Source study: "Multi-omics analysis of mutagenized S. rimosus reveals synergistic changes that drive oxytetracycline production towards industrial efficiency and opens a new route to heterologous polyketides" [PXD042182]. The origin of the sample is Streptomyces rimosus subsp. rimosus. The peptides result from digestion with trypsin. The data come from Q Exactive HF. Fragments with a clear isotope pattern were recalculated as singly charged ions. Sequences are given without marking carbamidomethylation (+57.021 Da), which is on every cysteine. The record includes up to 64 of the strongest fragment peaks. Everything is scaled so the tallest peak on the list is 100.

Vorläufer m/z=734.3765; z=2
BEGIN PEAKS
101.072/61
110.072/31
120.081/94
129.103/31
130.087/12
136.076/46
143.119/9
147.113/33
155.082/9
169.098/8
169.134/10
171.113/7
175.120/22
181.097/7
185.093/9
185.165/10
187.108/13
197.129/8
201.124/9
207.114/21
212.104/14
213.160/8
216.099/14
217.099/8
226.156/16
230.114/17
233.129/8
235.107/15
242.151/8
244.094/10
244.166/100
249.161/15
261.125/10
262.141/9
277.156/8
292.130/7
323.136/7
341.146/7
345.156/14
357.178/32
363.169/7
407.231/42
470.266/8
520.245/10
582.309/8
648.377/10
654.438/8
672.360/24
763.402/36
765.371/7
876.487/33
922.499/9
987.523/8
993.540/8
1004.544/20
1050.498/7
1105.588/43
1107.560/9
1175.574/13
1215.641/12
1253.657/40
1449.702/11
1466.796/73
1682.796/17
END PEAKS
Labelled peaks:
m/z 101.07: immonium Q
m/z 120.08: immonium F
m/z 129.10: y(1)-H2O
m/z 130.09: y(1)-NH3
m/z 136.08: immonium Y
m/z 147.11: y(1)
m/z 207.11: a(2)
m/z 212.10: internal QT-H2O
m/z 216.10: internal SQ
m/z 217.10: b(2)-H2O
m/z 226.16: y(2)-H2O
m/z 230.11: internal QT
m/z 233.13: internal YP-CO
m/z 235.11: b(2)
m/z 242.15: internal QI
m/z 244.09: internal DQ
m/z 244.17: y(2)
m/z 249.16: internal LY-CO
m/z 261.13: internal YP
m/z 277.16: internal LY
m/z 345.16: b(3)-H2O
m/z 357.18: internal QID
m/z 363.17: b(3)
m/z 407.23: y(3)
m/z 470.27: internal IDQL
m/z 520.25: internal DQLY
m/z 648.38: y(5)
m/z 763.40: y(6)
m/z 876.49: y(7)
m/z 987.52: y(8)-NH3
m/z 1004.54: y(8)
m/z 1105.59: y(9)
m/z 1215.64: y(10)-H2O
Best candidate: FSQTQIDQLYPK
Assignment confidence: 0.99
Chemical formula: C67H102N16O21; Theoretical neutral mass: 1466.7405 Da; Intensity explained: 66%; Bond coverage: 9 of 11; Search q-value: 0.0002